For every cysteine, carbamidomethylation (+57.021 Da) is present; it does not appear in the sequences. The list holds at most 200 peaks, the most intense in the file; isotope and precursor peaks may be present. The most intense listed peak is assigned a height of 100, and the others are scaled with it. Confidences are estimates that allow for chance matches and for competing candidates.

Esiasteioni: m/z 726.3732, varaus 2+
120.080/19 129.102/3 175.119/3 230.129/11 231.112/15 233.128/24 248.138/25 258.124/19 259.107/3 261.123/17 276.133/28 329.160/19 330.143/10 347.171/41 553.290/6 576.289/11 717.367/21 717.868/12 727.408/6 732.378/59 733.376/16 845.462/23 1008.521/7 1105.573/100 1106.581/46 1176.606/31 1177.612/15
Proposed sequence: QFAPYIGVTWNR
Confidence in the match: 99%
Runners-up: nothing close
Molecular formula: C69H98N18O17; Calculated mass: 1450.7357 Da; Intensity explained: 94%; Bonds covered: 7 of 11; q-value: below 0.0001; Precursor neutral mass: 1450.732 Da
Fragment annotation: 1105.57 -> y9, 732.38 -> y6, 1106.58 -> y9 isotope, 347.17 -> b3, 1176.61 -> y10, 276.13 -> b2, 248.14 -> a2, 233.13 -> int PY-CO, 845.46 -> y7, 717.37 -> parent-H2O 2+, 329.16 -> b3-H2O, 258.12 -> b2-H2O, 120.08 -> imm(F), 261.12 -> int PY, 733.38 -> y6 isotope, 1177.61 -> y10 isotope, 717.87 -> parent-H2O 2+ isotope, 576.29 -> y4, 330.14 -> b3-NH3, 1008.52 -> y8, 553.29 -> y9 2+, 175.12 -> y1, 259.11 -> b2-NH3

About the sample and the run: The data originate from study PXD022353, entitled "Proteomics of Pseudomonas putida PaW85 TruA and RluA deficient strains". The biological source of the sample is Pseudomonas putida KT2440. Digest: trypsin. MS instrument: LTQ Orbitrap XL.